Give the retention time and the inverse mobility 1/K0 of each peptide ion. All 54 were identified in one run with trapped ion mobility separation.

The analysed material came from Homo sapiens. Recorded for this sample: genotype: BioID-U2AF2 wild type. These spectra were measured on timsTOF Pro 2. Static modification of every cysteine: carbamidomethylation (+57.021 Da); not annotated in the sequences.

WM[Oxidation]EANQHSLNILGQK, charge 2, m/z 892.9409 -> 1/K0 1.134, RT 56.1 min
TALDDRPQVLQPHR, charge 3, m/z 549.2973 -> 1/K0 0.864, RT 40.8 min
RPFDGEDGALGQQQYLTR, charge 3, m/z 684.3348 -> 1/K0 0.900, RT 57.3 min
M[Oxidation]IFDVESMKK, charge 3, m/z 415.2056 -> 1/K0 0.764, RT 51.2 min
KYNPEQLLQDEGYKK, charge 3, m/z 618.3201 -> 1/K0 0.894, RT 50.9 min
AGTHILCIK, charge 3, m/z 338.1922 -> 1/K0 0.761, RT 38.0 min
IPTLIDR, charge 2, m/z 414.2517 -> 1/K0 0.801, RT 53.4 min
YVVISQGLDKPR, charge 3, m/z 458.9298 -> 1/K0 0.805, RT 46.4 min
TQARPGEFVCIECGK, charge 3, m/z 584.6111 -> 1/K0 0.861, RT 48.5 min
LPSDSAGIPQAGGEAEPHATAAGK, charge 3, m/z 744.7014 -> 1/K0 1.020, RT 46.5 min
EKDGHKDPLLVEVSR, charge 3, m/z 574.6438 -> 1/K0 0.839, RT 39.9 min
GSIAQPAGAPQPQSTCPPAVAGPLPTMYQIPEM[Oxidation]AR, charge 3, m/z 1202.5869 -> 1/K0 1.159, RT 82.4 min
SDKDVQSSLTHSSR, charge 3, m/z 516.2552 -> 1/K0 0.851, RT 25.4 min
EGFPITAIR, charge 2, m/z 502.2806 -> 1/K0 0.849, RT 64.0 min
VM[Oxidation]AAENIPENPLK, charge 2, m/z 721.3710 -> 1/K0 1.015, RT 56.5 min
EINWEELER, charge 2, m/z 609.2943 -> 1/K0 0.937, RT 65.4 min
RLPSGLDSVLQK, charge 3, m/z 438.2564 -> 1/K0 0.794, RT 58.0 min
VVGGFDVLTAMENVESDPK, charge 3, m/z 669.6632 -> 1/K0 0.952, RT 91.5 min
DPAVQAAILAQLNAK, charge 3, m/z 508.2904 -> 1/K0 0.854, RT 79.5 min
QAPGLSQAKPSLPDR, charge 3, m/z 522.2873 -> 1/K0 0.878, RT 44.2 min
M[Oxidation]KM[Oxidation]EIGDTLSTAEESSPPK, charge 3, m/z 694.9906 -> 1/K0 0.986, RT 46.3 min
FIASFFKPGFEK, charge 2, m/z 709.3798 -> 1/K0 1.057, RT 71.3 min
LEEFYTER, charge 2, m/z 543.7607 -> 1/K0 0.932, RT 50.8 min
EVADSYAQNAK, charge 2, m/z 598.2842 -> 1/K0 0.939, RT 31.5 min
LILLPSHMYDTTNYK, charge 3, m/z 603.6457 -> 1/K0 0.872, RT 69.5 min
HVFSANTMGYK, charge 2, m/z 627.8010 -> 1/K0 0.954, RT 38.3 min
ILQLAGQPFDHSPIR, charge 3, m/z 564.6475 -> 1/K0 0.824, RT 67.7 min
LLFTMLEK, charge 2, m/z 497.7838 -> 1/K0 0.861, RT 75.9 min
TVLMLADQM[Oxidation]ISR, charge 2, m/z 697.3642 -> 1/K0 1.002, RT 64.3 min
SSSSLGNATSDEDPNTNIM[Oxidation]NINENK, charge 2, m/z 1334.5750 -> 1/K0 1.340, RT 52.9 min
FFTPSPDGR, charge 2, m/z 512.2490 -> 1/K0 0.856, RT 48.5 min
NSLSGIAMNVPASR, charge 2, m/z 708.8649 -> 1/K0 0.998, RT 59.8 min
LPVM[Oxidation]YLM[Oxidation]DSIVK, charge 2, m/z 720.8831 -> 1/K0 1.033, RT 72.3 min
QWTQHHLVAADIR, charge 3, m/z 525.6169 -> 1/K0 0.907, RT 41.1 min
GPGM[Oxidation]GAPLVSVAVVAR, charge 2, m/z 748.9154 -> 1/K0 1.039, RT 67.4 min
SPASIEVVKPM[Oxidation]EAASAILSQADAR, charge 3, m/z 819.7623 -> 1/K0 1.114, RT 76.3 min
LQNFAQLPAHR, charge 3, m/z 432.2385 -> 1/K0 0.765, RT 46.3 min
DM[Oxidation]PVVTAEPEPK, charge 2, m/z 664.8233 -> 1/K0 0.984, RT 41.9 min
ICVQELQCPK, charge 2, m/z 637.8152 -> 1/K0 0.989, RT 49.5 min
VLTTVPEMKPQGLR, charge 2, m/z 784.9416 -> 1/K0 1.112, RT 56.6 min
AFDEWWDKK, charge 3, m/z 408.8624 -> 1/K0 0.733, RT 58.6 min
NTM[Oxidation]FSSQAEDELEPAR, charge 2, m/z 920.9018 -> 1/K0 1.115, RT 54.7 min
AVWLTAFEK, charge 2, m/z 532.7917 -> 1/K0 0.881, RT 73.0 min
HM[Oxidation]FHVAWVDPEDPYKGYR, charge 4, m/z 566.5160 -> 1/K0 0.918, RT 60.1 min
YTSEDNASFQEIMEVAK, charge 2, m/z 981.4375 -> 1/K0 1.172, RT 77.0 min
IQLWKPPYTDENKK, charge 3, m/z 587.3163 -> 1/K0 0.888, RT 53.7 min
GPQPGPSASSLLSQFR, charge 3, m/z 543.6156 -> 1/K0 0.858, RT 74.0 min
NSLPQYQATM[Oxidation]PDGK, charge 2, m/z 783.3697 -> 1/K0 1.045, RT 41.3 min
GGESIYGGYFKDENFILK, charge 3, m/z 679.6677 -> 1/K0 0.899, RT 78.3 min
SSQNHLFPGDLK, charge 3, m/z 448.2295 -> 1/K0 0.818, RT 47.4 min
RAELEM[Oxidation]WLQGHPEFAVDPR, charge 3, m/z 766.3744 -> 1/K0 1.006, RT 73.9 min
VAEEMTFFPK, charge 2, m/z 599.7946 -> 1/K0 0.935, RT 66.4 min
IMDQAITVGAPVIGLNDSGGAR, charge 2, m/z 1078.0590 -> 1/K0 1.224, RT 80.4 min
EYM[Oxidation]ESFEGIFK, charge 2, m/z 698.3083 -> 1/K0 0.965, RT 71.5 min